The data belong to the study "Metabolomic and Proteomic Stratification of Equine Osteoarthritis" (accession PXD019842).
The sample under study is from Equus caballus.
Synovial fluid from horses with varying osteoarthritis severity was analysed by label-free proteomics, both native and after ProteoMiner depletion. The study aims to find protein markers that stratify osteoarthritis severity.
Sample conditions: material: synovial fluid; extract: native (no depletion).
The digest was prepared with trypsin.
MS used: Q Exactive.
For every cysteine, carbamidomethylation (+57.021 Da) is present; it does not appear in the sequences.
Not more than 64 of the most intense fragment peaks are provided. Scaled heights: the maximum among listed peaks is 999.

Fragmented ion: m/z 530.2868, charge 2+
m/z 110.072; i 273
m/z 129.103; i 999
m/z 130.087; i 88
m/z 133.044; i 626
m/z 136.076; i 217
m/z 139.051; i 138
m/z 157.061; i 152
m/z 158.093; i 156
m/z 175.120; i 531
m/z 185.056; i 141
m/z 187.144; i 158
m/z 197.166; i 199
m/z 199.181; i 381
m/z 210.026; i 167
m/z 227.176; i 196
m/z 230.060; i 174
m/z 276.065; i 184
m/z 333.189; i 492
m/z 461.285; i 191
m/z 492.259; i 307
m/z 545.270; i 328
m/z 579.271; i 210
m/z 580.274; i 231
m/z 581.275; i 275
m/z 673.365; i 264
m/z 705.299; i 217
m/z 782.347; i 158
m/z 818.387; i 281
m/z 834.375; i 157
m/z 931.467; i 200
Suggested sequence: KLLCPDGTR (high, 99%)
Elemental formula: C44H78N14O14S; Monoisotopic mass: 1058.5543 Da; Bond coverage: 6 of 8; Neutral mass: 1058.559 Da; Specificity: one end was not made by the enzyme
Ions assigned:
133.044 → Imm-C(cam)
158.093 → y1-NH3
175.120 → y1
333.189 → y3
545.270 → y5
705.299 → y6
818.387 → y7
931.467 → y8